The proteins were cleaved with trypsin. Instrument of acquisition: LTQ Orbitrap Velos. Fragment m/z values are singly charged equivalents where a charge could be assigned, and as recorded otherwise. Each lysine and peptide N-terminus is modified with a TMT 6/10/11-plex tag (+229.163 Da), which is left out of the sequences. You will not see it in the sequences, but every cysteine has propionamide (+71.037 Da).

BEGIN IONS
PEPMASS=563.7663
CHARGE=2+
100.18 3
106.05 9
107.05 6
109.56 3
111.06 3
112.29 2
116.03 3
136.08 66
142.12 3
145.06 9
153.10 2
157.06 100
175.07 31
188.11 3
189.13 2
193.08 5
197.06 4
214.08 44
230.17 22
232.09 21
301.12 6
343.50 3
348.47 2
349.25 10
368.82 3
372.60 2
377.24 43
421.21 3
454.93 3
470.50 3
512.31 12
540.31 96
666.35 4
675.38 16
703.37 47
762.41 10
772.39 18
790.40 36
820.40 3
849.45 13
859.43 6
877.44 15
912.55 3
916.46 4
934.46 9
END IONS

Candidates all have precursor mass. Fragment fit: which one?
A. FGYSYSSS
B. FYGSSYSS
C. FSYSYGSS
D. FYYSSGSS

(D)
Match counts for b and y ions: 4 for A, 5 for B, 5 for C and 8 for D.

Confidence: near certain
Explained peaks: y1 106.05, y2 193.08, b1 377.24, b2 540.31, b3 703.37, b4 790.40, b5 877.44, b6 934.46, y2-18 175.07, y3-18 232.09, b4-18 772.39, b5-18 859.43, b6-18 916.46, a1 349.25, a2 512.31, a3 675.38, a4 762.41, internal SG 145.06, Imm-Y 136.08, whole tag 230.17